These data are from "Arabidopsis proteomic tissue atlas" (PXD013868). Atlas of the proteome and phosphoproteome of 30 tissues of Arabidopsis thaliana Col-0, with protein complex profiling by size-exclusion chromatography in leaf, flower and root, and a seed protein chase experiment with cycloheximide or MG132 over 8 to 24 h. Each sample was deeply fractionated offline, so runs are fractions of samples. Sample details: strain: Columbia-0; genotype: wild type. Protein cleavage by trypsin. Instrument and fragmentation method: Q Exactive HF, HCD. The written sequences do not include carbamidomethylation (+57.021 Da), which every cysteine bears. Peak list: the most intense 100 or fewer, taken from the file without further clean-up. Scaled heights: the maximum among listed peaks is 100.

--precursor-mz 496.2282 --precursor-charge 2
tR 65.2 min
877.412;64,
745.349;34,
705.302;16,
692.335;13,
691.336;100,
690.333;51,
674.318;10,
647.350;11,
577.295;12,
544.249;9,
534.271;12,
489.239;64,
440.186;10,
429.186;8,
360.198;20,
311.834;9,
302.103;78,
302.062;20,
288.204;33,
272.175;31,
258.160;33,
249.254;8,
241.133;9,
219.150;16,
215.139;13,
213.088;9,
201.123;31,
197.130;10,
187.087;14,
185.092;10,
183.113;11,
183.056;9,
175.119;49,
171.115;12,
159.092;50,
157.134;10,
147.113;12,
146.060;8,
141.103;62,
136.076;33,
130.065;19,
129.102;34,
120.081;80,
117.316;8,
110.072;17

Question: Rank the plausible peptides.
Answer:
1) NDDLMDLR, probability 0.98

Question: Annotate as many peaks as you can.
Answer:
y1 175.119
y2 288.204
y4 534.271
y5 647.350
y6-NH3 745.349
y7 877.412

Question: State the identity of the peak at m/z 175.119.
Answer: m/z 175.119 = y1; the last residue (R), charge 1+.

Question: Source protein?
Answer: (thale cress) hypothetical protein (AT9943_LOCUS1679, A0A7G2DXE0), residues 532 to 539 (not unique: other genes encoding it, 3).

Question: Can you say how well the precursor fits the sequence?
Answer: The mass error is -2.2 ppm, as the calculated m/z is 496.2293.